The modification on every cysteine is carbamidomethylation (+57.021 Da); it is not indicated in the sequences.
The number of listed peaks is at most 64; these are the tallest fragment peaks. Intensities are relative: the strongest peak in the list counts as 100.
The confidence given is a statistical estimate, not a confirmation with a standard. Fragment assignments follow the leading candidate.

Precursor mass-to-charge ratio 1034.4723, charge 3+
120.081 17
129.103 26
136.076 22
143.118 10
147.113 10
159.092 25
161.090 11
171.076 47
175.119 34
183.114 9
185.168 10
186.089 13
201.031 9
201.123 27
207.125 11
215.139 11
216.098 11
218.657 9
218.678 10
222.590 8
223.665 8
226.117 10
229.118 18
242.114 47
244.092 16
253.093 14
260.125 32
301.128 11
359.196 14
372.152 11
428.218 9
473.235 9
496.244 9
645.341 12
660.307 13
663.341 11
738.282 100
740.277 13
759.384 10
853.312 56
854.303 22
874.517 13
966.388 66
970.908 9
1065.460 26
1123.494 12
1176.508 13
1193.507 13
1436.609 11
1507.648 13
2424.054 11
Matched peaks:
- 159.092: imm. W
- 161.090: a2
- 171.076: b2-H2O
- 175.119: y1
- 183.114: int(TV-H2O)
- 186.089: int(AN)
- 201.123: int(TV)
- 215.139: int(LT)
- 216.098: int(NE-CO)
- 229.118: int(DL)
- 242.114: b3-H2O
- 244.092: int(NE)
- 253.093: int(HD)
- 260.125: b3
- 301.128: int(NW)
- 359.196: b4
- 372.152: int(NEQ)
- 428.218: int(LANE)
- 473.235: b5
- 738.282: y5
- 853.312: y6
- 966.388: y7
- 1065.460: y8
- 1176.508: y9-NH3
- 1193.507: y9
- 1436.609: y11
- 1507.648: y12
Leading candidate: TSAVNWCPHDLTVLANEQVIDGCCWR
Conf.: very likely
Competing matches: n/a
Theoretical neutral mass: 3100.3953 Da | Error: -0.1 ppm | Matched intensity: 69% | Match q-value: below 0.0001 | Observed mass: 3100.395 Da | Order not fixed by the main ion series: T1-A3, W6-L14, N16-E17, G22-W25

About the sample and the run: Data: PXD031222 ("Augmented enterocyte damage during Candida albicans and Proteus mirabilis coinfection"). Species listed for the study: Candida albicans and Proteus mirabilis HI4320. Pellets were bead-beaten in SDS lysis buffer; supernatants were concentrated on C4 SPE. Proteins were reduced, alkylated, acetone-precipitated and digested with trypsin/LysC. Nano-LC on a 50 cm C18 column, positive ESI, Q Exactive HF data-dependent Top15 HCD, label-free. Experimental condition: strain: HI4320; medium: KBM cell culture medium; treatment: none (unconditioned medium); time: 5 h. Proteins were cut into peptides with trypsin. Measured on Q Exactive HF.